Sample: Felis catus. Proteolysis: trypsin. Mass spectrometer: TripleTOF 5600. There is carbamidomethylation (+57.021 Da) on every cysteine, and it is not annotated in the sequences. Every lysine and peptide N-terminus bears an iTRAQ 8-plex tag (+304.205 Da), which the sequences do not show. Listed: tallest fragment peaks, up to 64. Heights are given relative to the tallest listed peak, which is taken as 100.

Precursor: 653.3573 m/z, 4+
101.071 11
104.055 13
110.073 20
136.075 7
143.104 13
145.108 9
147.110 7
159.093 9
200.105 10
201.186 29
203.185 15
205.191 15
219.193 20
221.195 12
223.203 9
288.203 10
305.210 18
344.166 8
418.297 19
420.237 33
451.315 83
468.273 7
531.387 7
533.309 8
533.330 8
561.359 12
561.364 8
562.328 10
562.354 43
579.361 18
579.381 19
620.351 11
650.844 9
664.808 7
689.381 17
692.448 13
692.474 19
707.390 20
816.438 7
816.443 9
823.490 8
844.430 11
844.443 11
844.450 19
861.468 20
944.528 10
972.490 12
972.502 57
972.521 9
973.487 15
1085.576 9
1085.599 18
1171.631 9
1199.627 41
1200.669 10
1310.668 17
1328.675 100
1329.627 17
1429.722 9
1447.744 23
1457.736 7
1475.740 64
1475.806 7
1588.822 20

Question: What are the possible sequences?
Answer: DLSSHQLNEFLAQMLQK, probability 0.99

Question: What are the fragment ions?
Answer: {"immonium Q": 101.071, "immonium M": 104.055, "immonium H": 110.073, "cleaved tag": 305.210, "b1": 420.237, "y1": 451.315, "b2": 533.330, "y2-H2O": 561.364, "y2-NH3": 562.354, "y2": 579.381, "b3": 620.351, "b4-H2O": 689.381, "y3": 692.448, "b4": 707.390, "a5": 816.443, "y4": 823.490, "b5": 844.450, "b6": 972.502, "b7": 1085.599, "a8": 1171.631, "b8": 1199.627, "b9-H2O": 1310.668, "b9": 1328.675, "a10": 1447.744, "b10-H2O": 1457.736, "b10": 1475.740, "b11": 1588.822}

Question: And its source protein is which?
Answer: Leukotriene A(4) hydrolase (LTA4H, A0ABI7XWI5), residues 502 to 518.

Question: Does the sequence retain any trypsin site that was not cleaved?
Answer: No.

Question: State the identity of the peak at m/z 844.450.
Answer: The ion b5 gives the peak at m/z 844.450; it corresponds to the first 5 residues (DLSSH), charge 1+.